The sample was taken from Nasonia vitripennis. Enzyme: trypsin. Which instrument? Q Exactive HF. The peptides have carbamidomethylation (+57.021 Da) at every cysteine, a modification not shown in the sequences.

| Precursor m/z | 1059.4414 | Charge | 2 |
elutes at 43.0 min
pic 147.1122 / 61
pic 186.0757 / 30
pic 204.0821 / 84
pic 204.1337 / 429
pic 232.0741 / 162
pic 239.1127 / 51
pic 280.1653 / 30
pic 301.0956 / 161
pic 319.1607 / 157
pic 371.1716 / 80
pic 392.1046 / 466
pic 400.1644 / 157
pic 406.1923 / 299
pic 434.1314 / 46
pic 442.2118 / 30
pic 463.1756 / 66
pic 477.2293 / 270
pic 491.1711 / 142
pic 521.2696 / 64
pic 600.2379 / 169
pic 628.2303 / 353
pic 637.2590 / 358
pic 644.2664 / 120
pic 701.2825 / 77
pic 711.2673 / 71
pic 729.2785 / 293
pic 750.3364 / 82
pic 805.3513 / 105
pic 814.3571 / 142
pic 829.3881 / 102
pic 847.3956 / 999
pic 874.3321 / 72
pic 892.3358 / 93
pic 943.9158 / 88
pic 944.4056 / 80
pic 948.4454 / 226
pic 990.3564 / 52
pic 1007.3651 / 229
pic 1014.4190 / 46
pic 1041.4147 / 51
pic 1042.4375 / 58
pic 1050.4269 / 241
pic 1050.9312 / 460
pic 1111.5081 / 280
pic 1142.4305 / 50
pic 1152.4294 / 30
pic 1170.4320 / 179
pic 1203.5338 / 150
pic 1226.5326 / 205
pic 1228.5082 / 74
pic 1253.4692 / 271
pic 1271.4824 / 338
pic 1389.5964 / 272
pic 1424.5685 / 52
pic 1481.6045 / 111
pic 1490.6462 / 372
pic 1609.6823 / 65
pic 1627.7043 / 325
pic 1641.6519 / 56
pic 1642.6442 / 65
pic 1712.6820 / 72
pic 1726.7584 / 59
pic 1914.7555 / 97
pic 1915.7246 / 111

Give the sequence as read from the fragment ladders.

The precursor ion (m/z 1059.4414, charge 2+) has a neutral mass of 2116.868 Da.

y series, C-terminal residue first, counted from water plus a proton (19.018):
y1 147.1122: +128.0944 = K
y2 204.1337: +57.0215 = G
y3 319.1607: +115.0270 = D
y4 406.1923: +87.0316 = S
y5 477.2293: +71.0370 = A
y6 637.2590: +160.0297 = C(+57.02)
y7 750.3364: +113.0774 = L/I
y8 847.3956: +97.0592 = P
y9 948.4454: +101.0498 = T
y10 1111.5081: +163.0627 = Y
y11 1226.5326: +115.0245 = D
y12 1389.5964: +163.0638 = Y
y13 1490.6462: +101.0498 = T
y14 1627.7043: +137.0581 = H
y15 1726.7584: +99.0541 = V
The last y ion falls 391.12 short of MH+, which corresponds to residues left unassigned

From a start of one proton (1.007), the b ions read from the N-terminal end:
b2 232.0741: +231.0668 = a mass that would fit A + C(+57.02)
b3 392.1046: +160.0305 = C(+57.02)
b4 491.1711: +99.0665 = V
b5 628.2303: +137.0592 = H
b6 729.2785: +101.0482 = T
b7 892.3358: +163.0573 = Y
b8 1007.3651: +115.0293 = D
b9 1170.4320: +163.0669 = Y
b10 1271.4824: +101.0504 = T
b12 1481.6045: +210.1221 = a mass that would fit L/I + P
b13 1641.6519: +160.0474 = C(+57.02)
b14 1712.6820: +71.0301 = A
b16 1914.7555: +202.0735 = a mass that would fit A + M, or D + S
The whole peptide (MH+ - H2O) lies 185.11 above the last b ion, matching a mass that would fit G + K

Reading, N- to C-terminus: [231.0668]CVHTYDYTPLCASDGK (unresolved stretches are given as masses). L = Leu or Ile.

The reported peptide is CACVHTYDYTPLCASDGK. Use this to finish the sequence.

Gap 231.0668 -> C[Carbamidomethyl]A (231.068)
Calculated mass 2116.865 Da; observed 2116.868 Da.

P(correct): 0.99
Identified fragments: 147.11 (y(1)), 204.13 (y(2)), 319.16 (y(3)), 406.19 (y(4)), 477.23 (y(5)), 637.26 (y(6)), 750.34 (y(7)), 847.40 (y(8)), 948.45 (y(9)), 1111.51 (y(10)), 1226.53 (y(11)), 1389.60 (y(12)), 1490.65 (y(13)), 1627.70 (y(14)), 814.36 (y(14)^2), 1726.76 (y(15)), 232.07 (b(2)), 392.10 (b(3)), 491.17 (b(4)), 628.23 (b(5)), 729.28 (b(6)), 892.34 (b(7)), 1007.37 (b(8)), 1170.43 (b(9)), 1271.48 (b(10)), 1481.60 (b(12)), 1641.65 (b(13)), 1712.68 (b(14)), 1914.76 (b(16)), 829.39 (y(8)-H2O), 1609.68 (y(14)-H2O), 805.35 (y(14)-H2O^2), 711.27 (b(6)-H2O), 874.33 (b(7)-H2O), 1152.43 (b(9)-H2O), 1253.47 (b(10)-H2O), 204.08 (a(2)), 463.18 (a(4)), 600.24 (a(5)), 701.28 (a(6)), 1142.43 (a(9)), 1050.43 (prec-H2O^2), 1050.93 (prec-NH3^2), 239.11 (int HT), 371.17 (int PLC), 434.13 (int CASD), 442.21 (int PLCA), 644.27 (int PLCASD), 1642.64 (b(13) iso1)